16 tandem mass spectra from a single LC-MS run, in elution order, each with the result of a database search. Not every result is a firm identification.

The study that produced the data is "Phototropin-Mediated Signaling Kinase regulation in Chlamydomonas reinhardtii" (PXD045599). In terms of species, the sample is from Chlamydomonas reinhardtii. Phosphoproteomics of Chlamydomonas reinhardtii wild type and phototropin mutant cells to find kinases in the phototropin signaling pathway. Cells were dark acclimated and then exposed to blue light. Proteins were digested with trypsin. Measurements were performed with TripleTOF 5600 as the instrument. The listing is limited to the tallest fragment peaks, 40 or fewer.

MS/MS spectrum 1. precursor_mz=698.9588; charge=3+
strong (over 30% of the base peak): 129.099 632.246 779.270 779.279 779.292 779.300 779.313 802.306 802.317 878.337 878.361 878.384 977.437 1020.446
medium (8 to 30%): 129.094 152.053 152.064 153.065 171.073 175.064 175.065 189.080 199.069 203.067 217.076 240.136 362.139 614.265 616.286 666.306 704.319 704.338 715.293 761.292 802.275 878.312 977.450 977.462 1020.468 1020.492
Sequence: DSADKDM[+15.9949]VVSTQT[+79.9663]EEKSE (toss-up) or DSADKDM[+15.9949]VVSTQTEEKS[+79.9663]E (toss-up) or DSADKDM[+15.9949]VVST[+79.9663]QTEEKSE (long shot)
Ion assignments under the best match: 203.067: b(2), 362.139: internal DM[+15.9949]V, 704.319: y(6)-H3PO4, 715.293: b(7)-CH4SO, 779.292: b(7), 802.317: b(14)²⁺, 878.361: b(8), 977.437: b(9), 1020.446: y(9)-H3PO4

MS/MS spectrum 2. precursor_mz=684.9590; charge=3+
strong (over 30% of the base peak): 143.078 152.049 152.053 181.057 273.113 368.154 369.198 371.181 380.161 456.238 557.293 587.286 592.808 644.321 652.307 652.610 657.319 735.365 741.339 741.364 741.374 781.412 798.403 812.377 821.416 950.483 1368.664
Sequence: AAGTNATSLS[+79.9663]DDAGPSTSGHR (long shot) or AAGTNATS[+79.9663]LSDDAGPSTSGHR (long shot) or AAGTNAT[+79.9663]SLSDDAGPSTSGHR (long shot) or AAGT[+79.9663]NATSLSDDAGPSTSGHR (long shot)
Ion assignments under the best match: 369.198: y(3), 371.181: y(7)²⁺, 456.238: y(4), 557.293: y(5), 587.286: b(7), 644.321: y(6), 652.307: precursor-H3PO4³⁺, 741.364: y(7), 798.403: y(8)

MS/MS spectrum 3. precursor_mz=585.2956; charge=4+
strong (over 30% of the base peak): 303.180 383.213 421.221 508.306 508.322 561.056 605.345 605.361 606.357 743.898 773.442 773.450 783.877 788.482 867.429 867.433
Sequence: AKRT[+79.9663]PEPERPPPEPAPPHVR (toss-up)
Ion assignments: 303.180: y(5)²⁺, 508.306: y(4), 605.345: y(5), 773.442: y(7), 867.429: b(15)²⁺

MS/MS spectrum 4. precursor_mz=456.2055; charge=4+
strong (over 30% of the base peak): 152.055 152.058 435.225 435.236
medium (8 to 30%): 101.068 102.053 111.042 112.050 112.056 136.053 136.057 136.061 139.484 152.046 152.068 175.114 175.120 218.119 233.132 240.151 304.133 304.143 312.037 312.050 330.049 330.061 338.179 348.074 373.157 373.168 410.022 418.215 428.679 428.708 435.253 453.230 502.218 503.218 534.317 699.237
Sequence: RM[+15.9949]SEVGS[+79.9663]ESTQVPYR (toss-up) or RM[+15.9949]S[+79.9663]EVGSESTQVPYR (long shot) or RM[+15.9949]SEVGSES[+79.9663]TQVPYR (long shot) or RM[+15.9949]SEVGSEST[+79.9663]QVPYR (long shot)
Ion assignments under the best match: 175.120: y(1), 218.119: y(3)²⁺, 304.143: b(2), 338.179: y(2), 373.168: b(3)-H2O, 418.215: y(3)-NH3, 435.236: y(3)

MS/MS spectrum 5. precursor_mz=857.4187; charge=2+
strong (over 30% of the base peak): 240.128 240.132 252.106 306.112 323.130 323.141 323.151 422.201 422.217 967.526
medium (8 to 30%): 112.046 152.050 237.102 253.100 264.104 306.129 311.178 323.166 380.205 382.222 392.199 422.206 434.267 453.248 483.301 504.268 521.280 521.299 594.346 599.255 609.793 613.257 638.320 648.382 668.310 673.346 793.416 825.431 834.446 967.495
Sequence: NHAVVM[+15.9949]PDADVDSTVK (very likely)
Ion assignments: 252.106: b(2), 323.151: b(3), 422.217: b(4), 434.267: y(4), 521.280: b(5), 668.310: b(6)

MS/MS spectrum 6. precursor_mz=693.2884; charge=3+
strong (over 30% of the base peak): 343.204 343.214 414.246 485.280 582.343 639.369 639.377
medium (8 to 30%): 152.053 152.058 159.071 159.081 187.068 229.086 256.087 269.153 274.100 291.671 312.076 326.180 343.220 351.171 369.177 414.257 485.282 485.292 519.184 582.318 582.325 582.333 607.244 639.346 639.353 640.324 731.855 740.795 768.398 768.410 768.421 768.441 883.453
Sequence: DASLIES[+79.9663]HDM[+15.9949]DEGPAAPAR (likely) or DAS[+79.9663]LIESHDM[+15.9949]DEGPAAPAR (long shot)
Ion assignments under the best match: 274.100: b(3), 291.671: y(6)²⁺, 326.180: y(3)-NH3, 343.204: y(3), 369.177: b(4)-H2O, 414.246: y(4), 485.282: y(5), 582.333: y(6), 639.353: y(7), 768.398: y(8)

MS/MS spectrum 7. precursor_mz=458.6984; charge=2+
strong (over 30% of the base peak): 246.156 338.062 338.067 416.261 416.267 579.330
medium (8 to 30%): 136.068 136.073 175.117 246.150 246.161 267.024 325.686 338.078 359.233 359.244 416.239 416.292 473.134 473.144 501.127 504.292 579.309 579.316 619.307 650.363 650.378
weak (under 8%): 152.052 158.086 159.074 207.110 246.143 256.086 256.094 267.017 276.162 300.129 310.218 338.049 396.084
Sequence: [+42.0106]-AS[+79.9663]GYVAAR (likely)
Ion assignments: 136.073: imm Y, 175.117: y(1), 246.156: y(2), 338.078: b(3), 416.261: y(4), 579.330: y(5)

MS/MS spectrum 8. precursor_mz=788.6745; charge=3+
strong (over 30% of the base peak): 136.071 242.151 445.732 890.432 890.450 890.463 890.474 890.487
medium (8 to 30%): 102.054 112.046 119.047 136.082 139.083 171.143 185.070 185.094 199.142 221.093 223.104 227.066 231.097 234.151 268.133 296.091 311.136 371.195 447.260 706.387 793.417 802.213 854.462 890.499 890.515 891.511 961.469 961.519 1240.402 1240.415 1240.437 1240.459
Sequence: AAVVES[+79.9663]DEEDDYAPSTSAAAASK (toss-up) or AAVVESDEEDDY[+79.9663]APSTSAAAASK (toss-up)
Ion assignments under the best match: 242.151: b(3), 445.732: y(10)²⁺, 447.260: y(5), 706.387: y(8), 793.417: y(9), 890.463: y(10), 961.519: y(11), 1240.415: b(11)

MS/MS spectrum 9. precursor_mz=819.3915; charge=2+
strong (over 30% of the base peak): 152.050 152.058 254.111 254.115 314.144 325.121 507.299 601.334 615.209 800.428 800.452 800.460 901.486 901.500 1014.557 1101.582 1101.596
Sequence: S[+79.9663]PSNASLTGAAAGGLGAR (likely) or SPS[+79.9663]NASLTGAAAGGLGAR (long shot)
Ion assignments under the best match: 254.111: b(3)-H3PO4, 601.334: y(7), 800.428: y(10), 1014.557: y(12), 1101.596: y(13)

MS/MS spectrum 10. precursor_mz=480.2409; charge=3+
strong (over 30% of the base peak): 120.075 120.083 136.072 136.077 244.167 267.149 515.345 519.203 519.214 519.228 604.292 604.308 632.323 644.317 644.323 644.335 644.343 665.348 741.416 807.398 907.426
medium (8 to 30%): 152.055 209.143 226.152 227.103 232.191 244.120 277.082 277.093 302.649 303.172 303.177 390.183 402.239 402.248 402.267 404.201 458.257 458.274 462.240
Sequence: IEM[+15.9949]ELYADDVPK (very likely)
Ion assignments: 136.077: imm Y, 244.167: y(2), 404.201: y(7)²⁺, 458.257: y(4), 519.214: b(4), 644.323: y(6), 807.398: y(7)

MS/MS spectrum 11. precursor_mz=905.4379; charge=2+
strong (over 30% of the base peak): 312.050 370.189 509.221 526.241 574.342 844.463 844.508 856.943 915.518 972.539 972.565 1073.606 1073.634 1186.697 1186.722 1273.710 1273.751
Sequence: S[+79.9663]PSNASLTGAGAAAGGLATR (likely) or SPS[+79.9663]NASLTGAGAAAGGLATR (long shot)
Ion assignments under the best match: 526.241: b(6)-H3PO4, 574.342: y(6), 915.518: y(11), 972.539: y(12), 1273.710: y(15)

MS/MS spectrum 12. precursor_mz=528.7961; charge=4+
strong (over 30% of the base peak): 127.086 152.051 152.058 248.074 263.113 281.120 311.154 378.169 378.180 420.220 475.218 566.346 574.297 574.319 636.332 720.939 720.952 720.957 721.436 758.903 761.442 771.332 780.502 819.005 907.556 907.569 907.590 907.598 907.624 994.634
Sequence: GPGS[+79.9663]PPVPVLHSPPRPLTVK (very likely)
Ion assignments: 127.086: a(2), 281.120: b(4)-H3PO4, 378.180: b(5)-H3PO4, 566.346: y(10)²⁺, 574.297: b(7)-H3PO4, 720.939: y(13)²⁺, 721.436: y(13)²⁺ isotope, 819.005: y(15)²⁺, 907.569: y(8)

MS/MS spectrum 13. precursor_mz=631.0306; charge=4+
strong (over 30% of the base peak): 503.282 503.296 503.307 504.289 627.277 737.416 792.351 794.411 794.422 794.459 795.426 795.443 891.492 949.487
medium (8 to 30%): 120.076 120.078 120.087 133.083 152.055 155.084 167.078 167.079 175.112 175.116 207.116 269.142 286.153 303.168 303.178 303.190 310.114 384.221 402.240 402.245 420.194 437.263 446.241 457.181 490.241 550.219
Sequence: TPHHDGFPS[+79.9663]PVGS[+79.9663]PGPGSFTVQR (likely) or T[+79.9663]PHHDGFPS[+79.9663]PVGSPGPGSFTVQR (long shot)
Ion assignments under the best match: 175.116: y(1), 286.153: y(2)-NH3, 303.178: y(2), 310.114: internal HDG, 402.245: y(3), 446.241: y(8)²⁺, 457.181: internal HDGF, 503.296: y(4), 792.351: b(7), 794.411: y(7)

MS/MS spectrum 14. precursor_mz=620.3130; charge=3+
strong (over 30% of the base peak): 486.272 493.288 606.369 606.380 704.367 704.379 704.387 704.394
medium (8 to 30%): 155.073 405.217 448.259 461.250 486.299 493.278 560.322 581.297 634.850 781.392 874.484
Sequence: AAS[+79.9663]PALLPSPGLGSVQASR (very likely)
Ion assignments: 461.250: y(4), 486.272: y(10)²⁺, 493.278: b(6)-H3PO4, 560.322: y(5), 606.369: b(7)-H3PO4, 634.850: y(13)²⁺, 704.367: y(7), 874.484: y(9)

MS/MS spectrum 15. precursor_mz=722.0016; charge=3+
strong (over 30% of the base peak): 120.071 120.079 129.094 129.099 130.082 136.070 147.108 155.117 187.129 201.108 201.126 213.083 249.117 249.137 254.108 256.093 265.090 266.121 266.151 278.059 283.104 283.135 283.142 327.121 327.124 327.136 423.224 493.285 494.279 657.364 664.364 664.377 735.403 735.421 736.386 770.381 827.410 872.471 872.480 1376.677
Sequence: LST[+79.9663]ENYFEDIHAGLAFEK (likely) or LS[+79.9663]TENYFEDIHAGLAFEK (long shot)
Ion assignments under the best match: 120.079: imm F, 201.126: b(2), 423.224: y(3), 493.285: y(9)²⁺, 664.364: y(6), 735.403: y(7), 770.381: y(13)²⁺, 827.410: y(14)²⁺, 872.471: y(8), 1376.677: y(12)

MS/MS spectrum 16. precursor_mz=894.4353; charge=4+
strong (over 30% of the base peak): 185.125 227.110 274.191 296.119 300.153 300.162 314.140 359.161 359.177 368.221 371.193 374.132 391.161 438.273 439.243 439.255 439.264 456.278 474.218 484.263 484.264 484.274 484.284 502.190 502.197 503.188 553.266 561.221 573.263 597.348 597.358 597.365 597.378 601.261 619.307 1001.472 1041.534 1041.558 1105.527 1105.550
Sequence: ALADLLPEM[+15.9949]QVVANDPFNSDPTDPELM[+15.9949]SEEVR (toss-up)
Ion assignments: 185.125: b(2), 274.191: y(2), 371.193: b(4), 439.255: internal DLLP, 484.274: b(5), 502.197: internal PEM[+15.9949]Q, 553.266: y(9)²⁺, 597.358: b(6), 619.307: y(5), 1105.527: y(9)